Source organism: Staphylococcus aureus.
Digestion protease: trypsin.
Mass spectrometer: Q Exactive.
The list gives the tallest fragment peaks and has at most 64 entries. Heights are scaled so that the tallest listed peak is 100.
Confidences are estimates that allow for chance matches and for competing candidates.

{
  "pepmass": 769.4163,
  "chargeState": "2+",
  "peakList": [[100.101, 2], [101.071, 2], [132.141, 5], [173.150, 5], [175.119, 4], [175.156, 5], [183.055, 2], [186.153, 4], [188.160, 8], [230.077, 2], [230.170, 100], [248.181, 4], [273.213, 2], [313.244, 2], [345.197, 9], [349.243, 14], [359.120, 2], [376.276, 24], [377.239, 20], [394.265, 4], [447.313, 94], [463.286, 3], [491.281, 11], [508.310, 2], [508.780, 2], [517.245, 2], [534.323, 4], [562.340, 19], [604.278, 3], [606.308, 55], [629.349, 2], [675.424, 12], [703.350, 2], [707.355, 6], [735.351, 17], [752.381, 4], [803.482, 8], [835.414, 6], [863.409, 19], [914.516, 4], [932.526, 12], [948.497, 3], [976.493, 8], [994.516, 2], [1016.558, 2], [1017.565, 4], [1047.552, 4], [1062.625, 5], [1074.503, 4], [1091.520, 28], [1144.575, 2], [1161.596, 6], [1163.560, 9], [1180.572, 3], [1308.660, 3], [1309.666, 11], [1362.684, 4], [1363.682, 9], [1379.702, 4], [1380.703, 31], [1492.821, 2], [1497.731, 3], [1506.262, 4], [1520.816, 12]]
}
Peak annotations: 101.07 imm. Q, 230.08 ND internal, 230.17 cleaved tag, 349.24 a1, 359.12 NDE internal, 376.28 y1, 377.24 b1, 447.31 y2, 463.29 a2, 491.28 b2, 562.34 y3, 606.31 b3, 675.42 y4, 707.36 a4, 735.35 b4, 803.48 y5, 835.41 a5, 863.41 b5, 914.52 y6-H2O, 932.53 y6, 948.50 a6, 976.49 b6, 1047.55 y7, 1074.50 b7-NH3, 1091.52 b7, 1144.58 y8-NH3, 1161.60 y8
Assignment: (tmt)-FNDEQLDAK(tmt) (99%)
Modifications: a TMT 6/10/11-plex tag on the N-terminus and a TMT 6/10/11-plex tag on K9
Molecular formula: C62[13C]8H110N14[15N]2O22
Error: -0.6 ppm
Matched intensity: 72%
Backbone bonds with an ion: 8 of 8
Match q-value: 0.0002
Neutral mass: 1536.818 Da